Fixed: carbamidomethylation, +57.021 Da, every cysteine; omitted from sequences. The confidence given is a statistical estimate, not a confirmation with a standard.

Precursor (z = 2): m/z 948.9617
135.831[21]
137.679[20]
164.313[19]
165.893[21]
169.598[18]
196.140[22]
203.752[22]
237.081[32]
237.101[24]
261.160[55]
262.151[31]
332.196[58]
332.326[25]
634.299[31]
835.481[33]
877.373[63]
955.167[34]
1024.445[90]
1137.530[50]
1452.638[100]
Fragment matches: 261.160 is b2; 262.151 is y2; 332.196 is b3; 634.299 is y5; 877.373 is y8; 1024.445 is y9; 1137.530 is y10; 1452.638 is y13
Best candidate: FLAIADELFGADWADSR, probability 0.99
Chemical formula: C87H125N21O27 | Calculated mass: 1895.9054 Da | Error: +1.8 ppm | Cleavages seen: 8 of 16 | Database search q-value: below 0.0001 | Neutral mass: 1895.909 Da

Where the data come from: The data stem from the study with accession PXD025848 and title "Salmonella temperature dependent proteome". The sample was taken from Salmonella enterica subsp. enterica serovar Typhimurium str. 14028S. Conditions of this sample: strain: 14028s (NCTC 12023); genotype: wild type; material: whole cell lysate; treatment: growth temperature 20 °C; medium: LB medium. The protease used was trypsin. These spectra were measured on Q Exactive.